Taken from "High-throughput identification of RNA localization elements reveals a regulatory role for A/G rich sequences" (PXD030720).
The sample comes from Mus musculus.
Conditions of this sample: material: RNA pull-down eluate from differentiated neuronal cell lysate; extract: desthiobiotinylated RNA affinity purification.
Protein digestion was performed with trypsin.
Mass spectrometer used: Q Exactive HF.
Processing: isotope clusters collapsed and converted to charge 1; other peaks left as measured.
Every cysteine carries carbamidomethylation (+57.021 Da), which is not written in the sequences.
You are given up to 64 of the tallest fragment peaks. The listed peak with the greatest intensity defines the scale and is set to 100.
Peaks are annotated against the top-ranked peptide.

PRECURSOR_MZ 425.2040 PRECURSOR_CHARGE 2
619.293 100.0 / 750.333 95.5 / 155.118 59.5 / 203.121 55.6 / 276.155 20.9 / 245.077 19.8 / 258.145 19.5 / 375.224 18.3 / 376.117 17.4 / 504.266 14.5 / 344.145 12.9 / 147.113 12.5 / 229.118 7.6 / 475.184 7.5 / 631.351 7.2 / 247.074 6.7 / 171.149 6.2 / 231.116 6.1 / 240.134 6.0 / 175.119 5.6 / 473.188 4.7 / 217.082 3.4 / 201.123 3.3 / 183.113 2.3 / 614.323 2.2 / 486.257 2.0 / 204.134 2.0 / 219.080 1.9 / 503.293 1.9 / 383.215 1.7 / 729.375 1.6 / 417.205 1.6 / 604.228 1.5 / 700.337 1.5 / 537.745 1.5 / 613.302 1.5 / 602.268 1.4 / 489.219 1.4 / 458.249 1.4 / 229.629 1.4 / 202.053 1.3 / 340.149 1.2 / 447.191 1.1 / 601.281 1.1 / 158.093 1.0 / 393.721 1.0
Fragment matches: y5 619.293, y6 750.333, a2 203.121, y2 276.155, internal DE 245.077, y2-H2O 258.145, y3 375.224, internal MDE 376.117, y4 504.266, internal DEV 344.145, y1 147.113, internal EV 229.118, b4 475.184, internal MD 247.074, b2 231.116, internal DEVE 473.188, internal DE-CO 217.082, internal EV-CO 201.123, y4-H2O 486.257, internal MD-CO 219.080, y5-NH3 602.268, a4 447.191, y5-H2O 601.281
Proposed peptide: VMDEVEK
Posterior probability: 99%
PTMs: none; Molecular formula: C35H60N8O14S; Explained intensity: 79%; Protein: Putative RNA-binding protein Luc7-like 2 (Luc7l2, Q7TNC4); Observed mass: 848.393 Da